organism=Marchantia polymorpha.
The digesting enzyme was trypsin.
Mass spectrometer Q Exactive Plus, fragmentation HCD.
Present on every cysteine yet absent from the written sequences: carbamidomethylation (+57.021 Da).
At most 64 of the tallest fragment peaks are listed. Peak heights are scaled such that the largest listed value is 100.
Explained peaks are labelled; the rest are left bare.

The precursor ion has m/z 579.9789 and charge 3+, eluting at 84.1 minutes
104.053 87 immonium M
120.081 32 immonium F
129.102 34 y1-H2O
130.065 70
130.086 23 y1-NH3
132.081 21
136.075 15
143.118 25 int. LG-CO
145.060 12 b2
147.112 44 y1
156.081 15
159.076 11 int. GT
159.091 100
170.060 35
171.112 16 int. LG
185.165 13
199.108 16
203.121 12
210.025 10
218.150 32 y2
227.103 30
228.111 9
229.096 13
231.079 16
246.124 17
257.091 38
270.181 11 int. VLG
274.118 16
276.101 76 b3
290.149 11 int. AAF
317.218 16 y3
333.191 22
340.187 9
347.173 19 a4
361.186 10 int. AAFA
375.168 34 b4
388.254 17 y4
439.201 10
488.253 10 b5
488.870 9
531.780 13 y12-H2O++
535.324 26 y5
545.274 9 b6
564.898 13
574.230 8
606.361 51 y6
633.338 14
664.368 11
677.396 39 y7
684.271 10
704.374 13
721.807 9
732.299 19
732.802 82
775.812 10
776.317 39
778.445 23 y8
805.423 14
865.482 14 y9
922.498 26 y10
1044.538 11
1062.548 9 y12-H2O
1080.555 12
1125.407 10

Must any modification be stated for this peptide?
None to report.

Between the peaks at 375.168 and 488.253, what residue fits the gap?
Subtraction gives 113.085, which matches the residue mass of leucine or isoleucine (L/I) (113.084).

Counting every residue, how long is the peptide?
A total of 19 residues.

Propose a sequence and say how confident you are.
SGMVLGLGTGSTAAFAVAK
Assignment confidence: almost certain
Other candidates: none in contention

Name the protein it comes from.
ribose-5-phosphate isomerase (AXG93_855s1030, A0A176VWL8), residues 91 to 109.

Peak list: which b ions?
b2, b3, b4, b5 and b6.